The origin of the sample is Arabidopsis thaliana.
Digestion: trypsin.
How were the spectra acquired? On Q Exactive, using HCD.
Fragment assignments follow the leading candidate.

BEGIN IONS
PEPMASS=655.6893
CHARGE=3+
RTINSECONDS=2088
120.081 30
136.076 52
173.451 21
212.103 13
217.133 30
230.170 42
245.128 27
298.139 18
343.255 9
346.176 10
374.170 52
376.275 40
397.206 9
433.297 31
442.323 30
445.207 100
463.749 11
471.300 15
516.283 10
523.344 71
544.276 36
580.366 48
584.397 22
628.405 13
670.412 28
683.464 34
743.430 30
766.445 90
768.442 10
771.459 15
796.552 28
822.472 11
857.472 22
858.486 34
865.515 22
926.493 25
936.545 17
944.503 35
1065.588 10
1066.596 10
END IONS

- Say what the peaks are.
  376.275 (y1), 523.344 (y2), 670.412 (y3), 771.459 (y4), 858.486 (y5), 343.255 (b1), 442.323 (b2), 628.405 (b3), 743.430 (b4), 857.472 (b5), 944.503 (b6), 926.493 (b6-H2O), 120.081 (imm. F), 136.076 (imm. Y), 230.170 (cleaved tag)

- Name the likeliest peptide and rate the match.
  [TMT6plex]-LVWDNSYSTFFK[TMT6plex]
Conf.: 0.99
Next best: none found

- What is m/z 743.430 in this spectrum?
  m/z 743.430 is b4: the first 4 residues (LVWD), charge 1+.

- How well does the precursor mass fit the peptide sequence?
  m/z (calc) = 655.6889; error = +0.6 ppm.

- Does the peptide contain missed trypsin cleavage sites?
  No site was missed.